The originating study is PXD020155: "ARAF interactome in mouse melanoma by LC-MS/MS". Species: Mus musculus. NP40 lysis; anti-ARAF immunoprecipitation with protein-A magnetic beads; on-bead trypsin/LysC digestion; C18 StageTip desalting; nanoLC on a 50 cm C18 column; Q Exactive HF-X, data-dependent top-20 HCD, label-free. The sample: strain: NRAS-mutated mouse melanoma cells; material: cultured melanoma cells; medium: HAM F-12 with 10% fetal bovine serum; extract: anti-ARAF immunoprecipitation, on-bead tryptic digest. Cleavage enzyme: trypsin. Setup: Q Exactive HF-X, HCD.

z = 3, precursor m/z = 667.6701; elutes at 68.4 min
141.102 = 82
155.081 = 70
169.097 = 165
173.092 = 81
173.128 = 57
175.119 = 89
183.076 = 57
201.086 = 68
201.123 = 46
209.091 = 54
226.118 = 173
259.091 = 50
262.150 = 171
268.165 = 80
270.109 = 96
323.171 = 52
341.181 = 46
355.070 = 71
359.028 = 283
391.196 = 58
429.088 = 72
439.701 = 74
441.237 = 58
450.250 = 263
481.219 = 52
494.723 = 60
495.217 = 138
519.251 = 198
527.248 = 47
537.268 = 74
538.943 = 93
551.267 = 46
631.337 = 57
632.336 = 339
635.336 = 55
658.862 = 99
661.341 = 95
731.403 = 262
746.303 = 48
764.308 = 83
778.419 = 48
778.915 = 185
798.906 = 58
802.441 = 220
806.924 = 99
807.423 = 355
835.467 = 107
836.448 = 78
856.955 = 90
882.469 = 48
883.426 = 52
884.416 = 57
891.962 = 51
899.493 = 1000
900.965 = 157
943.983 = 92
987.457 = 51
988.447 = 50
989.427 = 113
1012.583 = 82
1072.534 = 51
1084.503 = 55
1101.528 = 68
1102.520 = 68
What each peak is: none
Shortlist: no peptide assigned
Precursor neutral mass: 1999.988 Da